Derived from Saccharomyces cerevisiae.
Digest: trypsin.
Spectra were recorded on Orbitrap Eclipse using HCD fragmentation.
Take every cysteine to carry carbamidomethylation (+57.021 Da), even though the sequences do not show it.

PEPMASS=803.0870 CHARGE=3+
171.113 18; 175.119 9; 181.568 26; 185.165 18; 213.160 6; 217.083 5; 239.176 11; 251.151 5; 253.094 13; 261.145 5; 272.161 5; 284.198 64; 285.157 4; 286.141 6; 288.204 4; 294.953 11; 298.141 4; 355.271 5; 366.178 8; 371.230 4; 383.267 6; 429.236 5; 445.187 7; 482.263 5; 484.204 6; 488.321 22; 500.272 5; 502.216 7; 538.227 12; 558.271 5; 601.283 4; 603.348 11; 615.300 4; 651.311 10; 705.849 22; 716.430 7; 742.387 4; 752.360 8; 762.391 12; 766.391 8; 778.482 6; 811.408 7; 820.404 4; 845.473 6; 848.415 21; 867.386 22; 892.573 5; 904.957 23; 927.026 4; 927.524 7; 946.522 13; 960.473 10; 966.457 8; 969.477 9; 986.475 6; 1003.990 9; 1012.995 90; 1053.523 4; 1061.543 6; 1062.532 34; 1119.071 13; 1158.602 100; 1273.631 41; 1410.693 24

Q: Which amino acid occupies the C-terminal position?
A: Arginine (R)

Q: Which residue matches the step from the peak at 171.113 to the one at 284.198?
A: The separation is 113.085, consistent with leucine or isoleucine (L/I) at residue mass 113.084.

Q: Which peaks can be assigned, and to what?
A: 175.119 is y1; 288.204 is y2; 488.321 is y4; 603.348 is y5; 716.430 is y6; 845.473 is y7; 946.522 is y8; 1061.543 is y9; 1158.602 is y10; 1273.631 is y11; 1410.693 is y12; 705.849 is y12^2; 762.391 is y13^2; 848.415 is y15^2; 904.957 is y16^2; 969.477 is y17^2; 1012.995 is y18^2; 1062.532 is y19^2; 1119.071 is y20^2; 171.113 is b2; 284.198 is b3; 383.267 is b4; 960.473 is b18^2; 1003.990 is b19^2; 1053.523 is y19-H2O^2; 355.271 is a4; 185.165 is LV-CO internal; 213.160 is LV internal; 217.083 is SE internal; 251.151 is IH internal; 253.094 is HD internal; 286.141 is LGD internal; 366.178 is DIH internal; 429.236 is LVSE internal

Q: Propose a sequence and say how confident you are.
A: GILVSELGDIHDPDTEIDSILR [very strong, 99%]

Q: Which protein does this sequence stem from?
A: Protein SSD1 (SSD1, P24276), residues 633 to 654.

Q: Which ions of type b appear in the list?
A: b2, b3, b4, b18 and b19.